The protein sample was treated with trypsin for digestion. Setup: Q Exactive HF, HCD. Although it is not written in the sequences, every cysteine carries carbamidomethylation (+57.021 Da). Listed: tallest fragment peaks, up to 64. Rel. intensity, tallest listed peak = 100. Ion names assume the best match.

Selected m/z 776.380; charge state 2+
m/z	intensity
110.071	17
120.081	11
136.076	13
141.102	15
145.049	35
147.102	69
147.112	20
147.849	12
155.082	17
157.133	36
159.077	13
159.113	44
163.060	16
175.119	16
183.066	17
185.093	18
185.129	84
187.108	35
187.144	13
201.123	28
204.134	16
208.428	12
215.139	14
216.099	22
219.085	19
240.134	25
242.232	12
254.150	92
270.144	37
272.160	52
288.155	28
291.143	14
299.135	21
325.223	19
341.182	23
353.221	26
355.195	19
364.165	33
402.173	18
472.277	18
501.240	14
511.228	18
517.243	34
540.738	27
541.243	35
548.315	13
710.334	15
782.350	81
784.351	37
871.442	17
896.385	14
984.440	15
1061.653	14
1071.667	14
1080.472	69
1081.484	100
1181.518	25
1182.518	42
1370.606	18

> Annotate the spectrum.
y1 (147.112); y2 (204.134); y3 (364.165); y4 (511.228); y7 (782.350); y8 (896.385); y10 (1080.472); y10(2+) (540.738); y11 (1181.518); b2 (185.129); b3 (272.160); b5 (472.277); y2-NH3 (187.108); b3-H2O (254.150); b4-H2O (353.221); a2 (157.133); int. SVT-H2O (270.144); int. SVT (288.155); int. PSN (299.135); F immonium (120.081); y10(2+) M+1 (541.243)

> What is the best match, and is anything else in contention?
LASVTPSNPSSFCGK
P(correct): 99%